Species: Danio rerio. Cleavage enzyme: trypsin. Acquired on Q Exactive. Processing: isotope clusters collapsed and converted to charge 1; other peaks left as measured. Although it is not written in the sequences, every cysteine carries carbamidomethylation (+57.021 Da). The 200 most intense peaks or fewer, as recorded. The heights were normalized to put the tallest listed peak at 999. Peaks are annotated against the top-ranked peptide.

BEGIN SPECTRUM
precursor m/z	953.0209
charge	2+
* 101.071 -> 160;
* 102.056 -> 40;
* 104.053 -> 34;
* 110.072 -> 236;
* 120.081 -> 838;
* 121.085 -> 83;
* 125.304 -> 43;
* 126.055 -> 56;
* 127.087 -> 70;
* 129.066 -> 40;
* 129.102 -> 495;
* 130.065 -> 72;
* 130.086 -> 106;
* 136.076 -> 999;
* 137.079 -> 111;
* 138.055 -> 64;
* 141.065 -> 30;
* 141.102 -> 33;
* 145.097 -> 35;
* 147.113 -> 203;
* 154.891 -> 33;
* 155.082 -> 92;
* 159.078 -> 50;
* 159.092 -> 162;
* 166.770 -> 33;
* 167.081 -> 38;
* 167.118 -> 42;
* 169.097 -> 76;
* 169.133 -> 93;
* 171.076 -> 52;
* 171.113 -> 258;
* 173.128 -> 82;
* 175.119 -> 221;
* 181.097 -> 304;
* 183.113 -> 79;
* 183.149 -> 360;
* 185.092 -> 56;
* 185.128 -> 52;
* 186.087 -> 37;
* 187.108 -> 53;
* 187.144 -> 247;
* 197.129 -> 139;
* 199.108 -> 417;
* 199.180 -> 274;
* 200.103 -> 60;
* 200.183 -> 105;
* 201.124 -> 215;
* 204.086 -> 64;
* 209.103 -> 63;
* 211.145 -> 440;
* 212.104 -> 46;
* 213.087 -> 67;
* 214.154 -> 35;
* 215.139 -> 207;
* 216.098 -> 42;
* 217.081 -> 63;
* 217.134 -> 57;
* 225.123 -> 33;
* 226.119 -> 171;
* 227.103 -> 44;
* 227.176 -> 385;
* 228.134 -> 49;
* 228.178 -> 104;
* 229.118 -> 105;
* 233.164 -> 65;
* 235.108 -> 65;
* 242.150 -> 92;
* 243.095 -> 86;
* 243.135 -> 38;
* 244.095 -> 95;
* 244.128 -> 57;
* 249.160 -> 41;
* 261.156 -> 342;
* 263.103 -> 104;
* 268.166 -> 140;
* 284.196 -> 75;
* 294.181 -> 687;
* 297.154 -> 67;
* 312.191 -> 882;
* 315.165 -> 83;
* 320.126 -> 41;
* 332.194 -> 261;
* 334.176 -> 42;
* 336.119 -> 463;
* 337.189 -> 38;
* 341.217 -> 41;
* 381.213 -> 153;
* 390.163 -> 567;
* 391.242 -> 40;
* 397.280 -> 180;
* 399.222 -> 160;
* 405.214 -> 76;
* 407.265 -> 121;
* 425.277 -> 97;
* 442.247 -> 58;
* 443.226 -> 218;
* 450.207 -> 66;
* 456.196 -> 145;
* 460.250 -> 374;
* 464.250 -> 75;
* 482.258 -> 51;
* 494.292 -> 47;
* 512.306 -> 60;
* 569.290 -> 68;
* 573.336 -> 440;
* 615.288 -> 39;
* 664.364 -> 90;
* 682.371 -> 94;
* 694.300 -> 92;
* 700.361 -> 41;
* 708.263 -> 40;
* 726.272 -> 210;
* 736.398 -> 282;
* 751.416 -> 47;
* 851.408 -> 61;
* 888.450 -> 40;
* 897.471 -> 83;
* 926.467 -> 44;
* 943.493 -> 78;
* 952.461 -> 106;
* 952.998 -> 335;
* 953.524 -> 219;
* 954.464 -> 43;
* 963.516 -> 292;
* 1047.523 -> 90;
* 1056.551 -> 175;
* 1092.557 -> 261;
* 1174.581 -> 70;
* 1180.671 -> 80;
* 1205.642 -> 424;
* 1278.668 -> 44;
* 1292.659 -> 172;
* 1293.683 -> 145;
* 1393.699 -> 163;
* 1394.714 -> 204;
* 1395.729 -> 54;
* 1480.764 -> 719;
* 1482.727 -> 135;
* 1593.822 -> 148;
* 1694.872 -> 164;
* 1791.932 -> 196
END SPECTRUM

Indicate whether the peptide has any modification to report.
Negative.

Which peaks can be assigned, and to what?
101.071 [immonium Q], 102.056 [immonium E], 129.102 [y1-H2O], 130.086 [y1-NH3], 136.076 [immonium Y], 137.079 [immonium Y M+1], 147.113 [y1], 171.113 [int(PT-CO)], 173.128 [int(IS-CO)], 181.097 [int(PT-H2O)], 183.113 [int(IS-H2O)], 183.149 [a2], 186.087 [int(AN)], 187.144 [int(TI-CO)], 197.129 [int(TI-H2O)], 199.108 [int(PT)], 200.103 [int(QA)], 201.124 [int(IS)], 211.145 [b2], 214.154 [int(LQ-CO)], 215.139 [int(TI)], 225.123 [int(LE-H2O)], 228.134 [int(NL)], 242.150 [int(LQ)], 243.135 [int(LE)], 244.128 [y2-NH3], 261.156 [y2], 284.196 [a3], 294.181 [b3-H2O], 312.191 [b3], 315.165 [y3-NH3], 332.194 [y3], 397.280 [a4], 399.222 [int(PTIS)], 405.214 [int(YLQ)], 407.265 [b4-H2O], 425.277 [b4], 443.226 [y4-NH3], 460.250 [y4], 482.258 [y8 2+], 494.292 [b5-H2O], 512.306 [b5], 573.336 [y5], 682.371 [b7-H2O], 736.398 [y6], 963.516 [y8], 1056.551 [b10], 1092.557 [y9], 1205.642 [y10], 1292.659 [y11], 1480.764 [y13], 1593.822 [y14], 1694.872 [y15], 1791.932 [y16]

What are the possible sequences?
IPTISTSLENLYLQANK
Estimated probability: 99%

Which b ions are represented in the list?
b2, b3, b4, b5 and b10.

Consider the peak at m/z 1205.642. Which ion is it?
That peak, m/z 1205.642, is y10: the last 10 residues (LENLYLQANK), charge 1+.

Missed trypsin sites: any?
Missed cleavages: none.